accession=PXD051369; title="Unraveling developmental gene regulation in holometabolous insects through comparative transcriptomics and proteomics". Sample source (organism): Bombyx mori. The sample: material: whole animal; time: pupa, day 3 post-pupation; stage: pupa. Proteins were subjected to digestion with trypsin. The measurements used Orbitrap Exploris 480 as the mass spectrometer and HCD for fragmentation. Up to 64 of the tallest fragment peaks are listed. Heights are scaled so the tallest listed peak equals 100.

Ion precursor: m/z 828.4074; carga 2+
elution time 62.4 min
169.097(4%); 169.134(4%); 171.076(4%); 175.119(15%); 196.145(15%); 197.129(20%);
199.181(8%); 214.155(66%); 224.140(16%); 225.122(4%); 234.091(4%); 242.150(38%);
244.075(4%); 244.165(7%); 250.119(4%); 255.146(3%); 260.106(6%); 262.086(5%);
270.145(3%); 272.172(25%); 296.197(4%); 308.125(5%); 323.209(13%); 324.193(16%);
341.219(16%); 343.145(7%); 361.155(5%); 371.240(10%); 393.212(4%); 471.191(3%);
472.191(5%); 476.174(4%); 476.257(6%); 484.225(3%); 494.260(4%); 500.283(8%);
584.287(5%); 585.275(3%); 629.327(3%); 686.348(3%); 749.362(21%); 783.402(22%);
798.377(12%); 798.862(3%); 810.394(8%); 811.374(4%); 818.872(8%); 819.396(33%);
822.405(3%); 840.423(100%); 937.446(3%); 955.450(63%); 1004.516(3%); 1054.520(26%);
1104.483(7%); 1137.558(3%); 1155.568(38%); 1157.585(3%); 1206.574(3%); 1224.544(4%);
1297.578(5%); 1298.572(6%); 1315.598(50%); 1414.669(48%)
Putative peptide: QIVC[Carbamidomethyl]TVDGPGEEVPR (confidence 0.99)
Mods: carbamidomethylation on C4 | Calculated monoisotopic mass: 1654.7985 Da | Mass error: +1.1 ppm | Intensity explained: 83% | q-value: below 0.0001 | From protein: Sema domain-containing protein (A0A8R1WK73) | Position in protein: 897-911 | Observed mass: 1654.800 Da | Residues the ladder does not order: Q1-I2
Assignments: 169.134 is internal VP-CO, 175.119 is y1, 197.129 is internal VP, 214.155 is a2, 224.140 is b2-H2O, 225.122 is b2-NH3, 234.091 is internal C[Carbamidomethyl]T-CO, 242.150 is b2, 244.075 is internal C[Carbamidomethyl]T-H2O, 255.146 is y2-NH3, 260.106 is internal VC[Carbamidomethyl], 262.086 is internal C[Carbamidomethyl]T, 272.172 is y2, 323.209 is b3-H2O, 324.193 is b3-NH3, 341.219 is b3, 343.145 is internal VC[Carbamidomethyl]T-H2O, 361.155 is internal VC[Carbamidomethyl]T, 371.240 is y3, 484.225 is b4-NH3, 500.283 is y4, 584.287 is b5-H2O, 585.275 is b5-NH3, 629.327 is y5, 686.348 is y6, 783.402 is y7, 798.377 is b7-H2O, 819.396 is p-H2O++, 822.405 is y8-H2O, 840.423 is y8, 937.446 is y9-H2O, 955.450 is y9, 1054.520 is y10, 1137.558 is y11-H2O, 1155.568 is y11, 1297.578 is y12-H2O, 1298.572 is y12-NH3, 1315.598 is y12, 1414.669 is y13